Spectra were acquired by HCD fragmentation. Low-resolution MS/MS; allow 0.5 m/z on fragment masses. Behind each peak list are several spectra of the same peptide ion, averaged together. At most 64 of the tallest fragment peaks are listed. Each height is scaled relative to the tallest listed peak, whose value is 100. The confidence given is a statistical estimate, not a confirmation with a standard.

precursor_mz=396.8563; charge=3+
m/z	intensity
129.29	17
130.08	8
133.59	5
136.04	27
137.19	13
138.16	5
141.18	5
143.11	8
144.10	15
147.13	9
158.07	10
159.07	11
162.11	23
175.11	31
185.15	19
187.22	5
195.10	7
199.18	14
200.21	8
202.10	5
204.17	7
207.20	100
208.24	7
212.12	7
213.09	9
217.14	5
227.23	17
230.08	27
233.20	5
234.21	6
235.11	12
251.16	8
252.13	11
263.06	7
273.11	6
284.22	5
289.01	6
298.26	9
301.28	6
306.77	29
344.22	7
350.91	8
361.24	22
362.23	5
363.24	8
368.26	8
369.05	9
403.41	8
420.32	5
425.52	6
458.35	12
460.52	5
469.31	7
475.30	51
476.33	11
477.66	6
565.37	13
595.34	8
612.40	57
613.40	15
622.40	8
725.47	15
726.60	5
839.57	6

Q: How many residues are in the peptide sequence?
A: Residues: 9.

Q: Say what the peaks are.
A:
159.07: imm W
175.11: y1
207.20: a2
217.14: b2-H2O
235.11: b2
306.77: y4++
344.22: y2-NH3
361.24: y2
362.23: y2 isotope
363.24: y5++
420.32: y6++
458.35: y3-NH3
475.30: y3
476.33: y3 isotope
595.34: y4-NH3
612.40: y4
613.40: y4 isotope
725.47: y5
726.60: y5 isotope
839.57: y6

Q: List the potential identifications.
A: SFDNLHNWR
Confidence in the match: confident, 99%